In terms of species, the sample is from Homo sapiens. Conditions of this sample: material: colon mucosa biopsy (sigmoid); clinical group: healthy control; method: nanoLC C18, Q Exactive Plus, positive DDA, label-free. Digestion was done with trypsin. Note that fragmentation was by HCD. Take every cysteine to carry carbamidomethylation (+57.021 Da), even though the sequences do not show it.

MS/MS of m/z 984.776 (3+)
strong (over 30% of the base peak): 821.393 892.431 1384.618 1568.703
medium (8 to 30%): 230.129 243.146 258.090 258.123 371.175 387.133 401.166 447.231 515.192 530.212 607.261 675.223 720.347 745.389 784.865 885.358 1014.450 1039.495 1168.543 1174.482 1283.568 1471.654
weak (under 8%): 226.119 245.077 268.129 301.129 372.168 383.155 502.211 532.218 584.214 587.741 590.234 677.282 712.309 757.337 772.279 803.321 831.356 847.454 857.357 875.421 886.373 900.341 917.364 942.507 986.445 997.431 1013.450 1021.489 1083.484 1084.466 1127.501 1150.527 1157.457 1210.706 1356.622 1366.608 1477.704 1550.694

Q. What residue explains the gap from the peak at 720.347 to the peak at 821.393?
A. Gap 101.046: threonine (T), residue mass 101.048.

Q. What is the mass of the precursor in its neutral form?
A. First m/z − 1.00728, then × 3: 2951.306 Da.

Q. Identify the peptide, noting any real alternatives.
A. AWNKPCEQCPIPSTDEFATLCGSQR
Assignment confidence: very high

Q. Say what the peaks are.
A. y4 at 447.231, y5 at 607.261, y6 at 720.347, y7 at 821.393, y8 at 892.431, y9 at 1039.495, y10 at 1168.543, y11 at 1283.568, y13 at 1471.654, b2 at 258.123, b3 at 372.168, b6 at 757.337, b7 at 886.373, b8 at 1014.450, b9 at 1174.482, b9++ at 587.741, b11 at 1384.618, b13 at 1568.703, b13++ at 784.865, y5-NH3 at 590.234, y9-H2O at 1021.489, y10-H2O at 1150.527, b8-NH3 at 997.431, b9-NH3 at 1157.457, b11-H2O at 1366.608, b13-H2O at 1550.694, a2 at 230.129, a8 at 986.445, a11 at 1356.622, internal-NK at 243.146, internal-DE at 245.077, internal-PC at 258.090, internal-WN at 301.129, internal-CPI at 371.175, internal-PCE at 387.133, internal-PSTD at 401.166, internal-PCEQ at 515.192, internal-PSTDE at 530.212, internal-PCEQC at 675.223, internal-PSTDEF at 677.282, internal-PCEQCP at 772.279

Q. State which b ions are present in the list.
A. b2, b3, b6, b7, b8, b9, b11 and b13.

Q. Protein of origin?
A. Fibrillin-1 (FBN1, P35555), residues 1728 to 1752.